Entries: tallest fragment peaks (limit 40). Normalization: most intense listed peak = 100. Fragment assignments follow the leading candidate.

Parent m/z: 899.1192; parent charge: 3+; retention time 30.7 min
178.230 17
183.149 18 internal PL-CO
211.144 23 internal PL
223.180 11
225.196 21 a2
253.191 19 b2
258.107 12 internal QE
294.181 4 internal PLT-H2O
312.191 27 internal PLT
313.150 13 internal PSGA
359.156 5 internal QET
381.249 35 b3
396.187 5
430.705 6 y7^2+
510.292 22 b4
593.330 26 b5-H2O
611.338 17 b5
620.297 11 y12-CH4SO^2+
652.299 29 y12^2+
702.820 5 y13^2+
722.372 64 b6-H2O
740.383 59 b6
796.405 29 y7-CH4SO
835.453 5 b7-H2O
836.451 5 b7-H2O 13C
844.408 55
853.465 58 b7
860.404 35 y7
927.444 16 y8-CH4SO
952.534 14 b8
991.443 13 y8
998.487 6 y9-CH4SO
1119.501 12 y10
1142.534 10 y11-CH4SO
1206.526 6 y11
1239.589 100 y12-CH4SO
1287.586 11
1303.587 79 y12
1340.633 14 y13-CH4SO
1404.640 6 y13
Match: [+26.0157]-LLQETELVEPLTPSGAMPNQAQM[+15.9949]R
ID confidence: 0.70
Also possible: [+26.0157]-LLQETELVEPLTPSGAM[+15.9949]PNQAQMR [0.15]
Taxon: Homo sapiens; Observed mass: 2694.336 Da

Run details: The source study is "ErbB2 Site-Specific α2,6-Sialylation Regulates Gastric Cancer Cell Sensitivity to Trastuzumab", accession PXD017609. Organism of origin: Homo sapiens. Conditions of this sample: material: ErbB2 immunoprecipitate, gel band. For digestion, trypsin was used. How were the spectra acquired? On Orbitrap Fusion, using HCD.